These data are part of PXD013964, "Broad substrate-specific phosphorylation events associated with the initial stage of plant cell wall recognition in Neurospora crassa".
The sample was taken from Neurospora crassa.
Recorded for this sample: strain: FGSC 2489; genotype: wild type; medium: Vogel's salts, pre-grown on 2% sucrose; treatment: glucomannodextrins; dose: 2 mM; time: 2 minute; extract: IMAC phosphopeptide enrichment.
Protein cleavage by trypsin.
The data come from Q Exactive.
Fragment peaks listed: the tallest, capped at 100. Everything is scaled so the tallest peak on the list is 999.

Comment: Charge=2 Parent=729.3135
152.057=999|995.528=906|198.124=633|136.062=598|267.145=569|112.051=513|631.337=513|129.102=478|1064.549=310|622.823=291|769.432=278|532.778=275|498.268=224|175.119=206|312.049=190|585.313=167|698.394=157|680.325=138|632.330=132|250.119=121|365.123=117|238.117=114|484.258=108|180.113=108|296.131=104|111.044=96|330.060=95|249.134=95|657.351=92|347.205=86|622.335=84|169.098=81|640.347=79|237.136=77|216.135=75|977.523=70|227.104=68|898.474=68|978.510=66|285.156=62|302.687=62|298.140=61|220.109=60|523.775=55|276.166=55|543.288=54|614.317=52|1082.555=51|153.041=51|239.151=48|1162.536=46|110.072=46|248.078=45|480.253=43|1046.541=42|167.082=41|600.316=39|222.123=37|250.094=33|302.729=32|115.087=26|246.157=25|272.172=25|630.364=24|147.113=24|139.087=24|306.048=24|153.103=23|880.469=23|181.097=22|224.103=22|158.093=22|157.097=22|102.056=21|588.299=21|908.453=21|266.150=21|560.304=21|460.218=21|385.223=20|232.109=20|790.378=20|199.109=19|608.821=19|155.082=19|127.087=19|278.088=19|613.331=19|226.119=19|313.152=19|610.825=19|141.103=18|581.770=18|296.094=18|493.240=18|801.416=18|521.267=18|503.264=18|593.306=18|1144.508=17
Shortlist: {"S[Phospho]KS[Phospho]PEALTHATR": 0.99}
Molecular formula: C54H94N18O25P2; Calculated mass: 1456.6113 Da; Error: +0.8 ppm; Intensity explained: 37%; Organism: Neurospora crassa; Precursor neutral mass: 1456.612 Da; Order not fixed by the main ion series: S1-K2
Fragment annotation:
| m/z | ion |
|---|---|
| 102.056 | Imm-E |
| 110.072 | Imm-H |
| 158.093 | y1-NH3 |
| 175.119 | y1 |
| 198.124 | b2-H3PO4 |
| 276.166 | y2 |
| 278.088 | b2-H2O |
| 298.140 | internal-PEA |
| 347.205 | y3 |
| 365.123 | b3-H3PO4 |
| 385.223 | y7++ |
| 484.258 | y4 |
| 498.268 | y9++ |
| 532.778 | y10-H3PO4++ |
| 581.770 | y10++ |
| 585.313 | y5 |
| 680.325 | parent-H3PO4++ |
| 698.394 | y6 |
| 769.432 | y7 |
| 880.469 | y8-H2O |
| 898.474 | y8 |
| 977.523 | y9-H2O |
| 978.510 | y9-NH3 |
| 995.528 | y9 |
| 1064.549 | y10-H3PO4 |
| 1144.508 | y10-H2O |
| 1162.536 | y10 |